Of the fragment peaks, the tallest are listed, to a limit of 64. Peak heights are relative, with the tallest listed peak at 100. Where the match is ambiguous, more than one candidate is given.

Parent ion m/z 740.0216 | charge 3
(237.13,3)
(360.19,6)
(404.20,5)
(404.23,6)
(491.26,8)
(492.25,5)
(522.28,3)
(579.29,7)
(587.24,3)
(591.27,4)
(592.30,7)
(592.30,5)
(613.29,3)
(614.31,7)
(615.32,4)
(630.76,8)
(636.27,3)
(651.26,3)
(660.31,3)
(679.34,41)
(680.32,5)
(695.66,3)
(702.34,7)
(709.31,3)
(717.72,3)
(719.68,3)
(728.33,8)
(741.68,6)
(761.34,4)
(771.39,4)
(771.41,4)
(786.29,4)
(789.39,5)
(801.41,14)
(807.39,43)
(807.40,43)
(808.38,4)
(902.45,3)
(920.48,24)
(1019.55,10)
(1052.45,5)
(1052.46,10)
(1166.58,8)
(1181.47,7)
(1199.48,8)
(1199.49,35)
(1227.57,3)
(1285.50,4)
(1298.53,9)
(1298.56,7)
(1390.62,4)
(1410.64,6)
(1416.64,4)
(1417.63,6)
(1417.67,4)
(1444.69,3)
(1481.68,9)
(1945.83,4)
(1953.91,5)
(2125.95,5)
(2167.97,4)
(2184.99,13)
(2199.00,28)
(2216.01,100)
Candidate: YTINSEDSAAM[Oxidation]VIQSTSGATR
Estimated confidence: very strong, 99%
Molecular formula: C90H148N26O37S | Calculated mass: 2217.0219 Da | Error: +9.5 ppm | Backbone bonds with an ion: 11 of 20 | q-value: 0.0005 | Protein match: Baseplate (A0A6M4B767) | Measured neutral mass: 2217.043 Da
Explained peaks:
404.23,y4
491.26,y5
592.30,y6
679.34,y7
807.40,y8
404.20,y8++
920.48,y9
1019.55,y10
1166.58,y11
1953.91,y19
492.25,b4
579.29,b5
1052.45,b10
1199.49,b11
1298.56,b12
789.39,y8-H2O
360.19,b3-H2O
1181.47,b11-H2O
237.13,a2

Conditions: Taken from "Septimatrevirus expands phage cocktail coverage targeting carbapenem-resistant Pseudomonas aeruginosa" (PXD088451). The protease used was trypsin. Measured on timsTOF HT.